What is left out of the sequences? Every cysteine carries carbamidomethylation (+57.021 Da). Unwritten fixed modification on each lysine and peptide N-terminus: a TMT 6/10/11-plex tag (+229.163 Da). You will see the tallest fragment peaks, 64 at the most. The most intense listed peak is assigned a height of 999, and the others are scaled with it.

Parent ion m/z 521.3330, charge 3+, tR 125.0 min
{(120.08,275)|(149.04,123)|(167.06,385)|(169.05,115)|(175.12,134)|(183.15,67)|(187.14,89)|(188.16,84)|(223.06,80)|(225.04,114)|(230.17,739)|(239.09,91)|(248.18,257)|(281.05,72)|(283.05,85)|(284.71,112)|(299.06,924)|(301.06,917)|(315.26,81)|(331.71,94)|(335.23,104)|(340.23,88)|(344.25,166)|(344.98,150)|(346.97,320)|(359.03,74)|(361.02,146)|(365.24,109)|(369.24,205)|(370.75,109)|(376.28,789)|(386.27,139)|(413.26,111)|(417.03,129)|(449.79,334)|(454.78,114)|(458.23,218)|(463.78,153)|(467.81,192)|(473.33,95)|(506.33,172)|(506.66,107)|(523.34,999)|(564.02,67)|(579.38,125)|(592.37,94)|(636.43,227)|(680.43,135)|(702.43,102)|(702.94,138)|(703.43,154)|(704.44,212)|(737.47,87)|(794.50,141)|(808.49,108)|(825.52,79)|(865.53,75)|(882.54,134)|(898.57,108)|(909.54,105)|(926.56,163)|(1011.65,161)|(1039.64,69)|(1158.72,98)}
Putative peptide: RPLTAGTLFK (prob. 0.99)
Modified residues: only the fixed ones | Formula: C67[13C]8H126N16[15N]2O17 | Monoisotopic mass: 1560.9757 Da | Mass error: +0.9 ppm | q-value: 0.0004 | Source protein: Unconventional myosin-Ig (MYO1G, B0I1T2) | Position in protein: 572-581 | Organism: Homo sapiens | Observed mass: 1560.977 Da | Residues whose order the peaks leave open: P2-T4
Ion assignments:
{(120.08,275) (immonium F)|(149.04,123) (none)|(167.06,385) (none)|(169.05,115) (none)|(175.12,134) (none)|(183.15,67) (none)|(187.14,89) (none)|(188.16,84) (none)|(223.06,80) (none)|(225.04,114) (none)|(230.17,739) (cleaved tag)|(239.09,91) (none)|(248.18,257) (none)|(281.05,72) (none)|(283.05,85) (none)|(284.71,112) (none)|(299.06,924) (none)|(301.06,917) (none)|(315.26,81) (none)|(331.71,94) (none)|(335.23,104) (none)|(340.23,88) (b4-H2O(2+))|(344.25,166) (none)|(344.98,150) (none)|(346.97,320) (none)|(359.03,74) (none)|(361.02,146) (none)|(365.24,109) (none)|(369.24,205) (y4(2+))|(370.75,109) (none)|(376.28,789) (y1)|(386.27,139) (b1)|(413.26,111) (b6(2+))|(417.03,129) (none)|(449.79,334) (none)|(454.78,114) (b7-H2O(2+))|(458.23,218) (none)|(463.78,153) (b7(2+))|(467.81,192) (none)|(473.33,95) (none)|(506.33,172) (none)|(506.66,107) (none)|(523.34,999) (y2)|(564.02,67) (none)|(579.38,125) (b3-NH3)|(592.37,94) (none)|(636.43,227) (y3)|(680.43,135) (b4-NH3)|(702.43,102) (none)|(702.94,138) (none)|(703.43,154) (none)|(704.44,212) (none)|(737.47,87) (y4)|(794.50,141) (y5)|(808.49,108) (b6-NH3)|(825.52,79) (b6)|(865.53,75) (y6)|(882.54,134) (none)|(898.57,108) (a7)|(909.54,105) (b7-NH3)|(926.56,163) (b7)|(1011.65,161) (a8)|(1039.64,69) (b8)|(1158.72,98) (y9-H2O)}

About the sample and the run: The biological source of the sample is Homo sapiens. Recorded for this sample: material: lung tissue; clinical group: never-smoker lung adenocarcinoma without EGFR or ALK alteration; extract: tryptic peptides, high-pH reversed-phase fraction, global proteome; fraction: 2. Peptides were generated by digestion with trypsin. Peptides were fragmented with HCD and the spectra were recorded on Q Exactive.